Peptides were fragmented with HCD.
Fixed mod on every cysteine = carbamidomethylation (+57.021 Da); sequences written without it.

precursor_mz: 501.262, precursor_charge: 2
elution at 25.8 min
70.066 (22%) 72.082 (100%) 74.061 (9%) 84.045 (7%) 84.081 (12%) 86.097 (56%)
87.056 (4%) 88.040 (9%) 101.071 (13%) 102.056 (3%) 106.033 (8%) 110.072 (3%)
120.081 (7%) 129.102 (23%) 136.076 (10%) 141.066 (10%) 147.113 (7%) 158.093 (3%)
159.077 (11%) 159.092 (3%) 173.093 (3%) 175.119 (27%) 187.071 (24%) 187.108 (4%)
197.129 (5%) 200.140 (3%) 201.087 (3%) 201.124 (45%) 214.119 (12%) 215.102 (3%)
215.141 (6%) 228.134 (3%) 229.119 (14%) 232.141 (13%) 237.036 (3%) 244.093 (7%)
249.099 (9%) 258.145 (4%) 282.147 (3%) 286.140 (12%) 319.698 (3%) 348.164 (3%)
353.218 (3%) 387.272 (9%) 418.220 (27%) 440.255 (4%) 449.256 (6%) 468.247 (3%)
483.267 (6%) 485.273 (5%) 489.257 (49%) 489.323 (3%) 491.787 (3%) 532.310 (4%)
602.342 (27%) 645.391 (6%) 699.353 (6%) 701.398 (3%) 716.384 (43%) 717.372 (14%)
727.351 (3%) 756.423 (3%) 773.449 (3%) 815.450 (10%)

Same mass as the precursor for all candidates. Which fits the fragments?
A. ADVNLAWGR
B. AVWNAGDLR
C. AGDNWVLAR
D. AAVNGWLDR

The peptide is ADVNLAWGR (A). Matched b and y ion counts: 9 for A, 1 for B, 2 for C and 1 for D.

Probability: 0.99
Assignments: 72.082 (V immonium); 86.097 (L/I immonium); 489.257 (y4); 716.384 (y6); 175.119 (y1); 602.342 (y5); 418.220 (y3); 187.071 (b2); 232.141 (y2); 286.140 (b3); 214.119 (int(VN)); 159.077 (a2); 815.450 (y7); 88.040 (D immonium); 699.353 (y6-NH3); 87.056 (N immonium); 258.145 (a3); 187.108 (int(DV-CO)); 228.134 (int(NL)); 200.140 (int(NL-CO)); 158.093 (y1-NH3); 159.092 (W immonium); 215.102 (int(DV))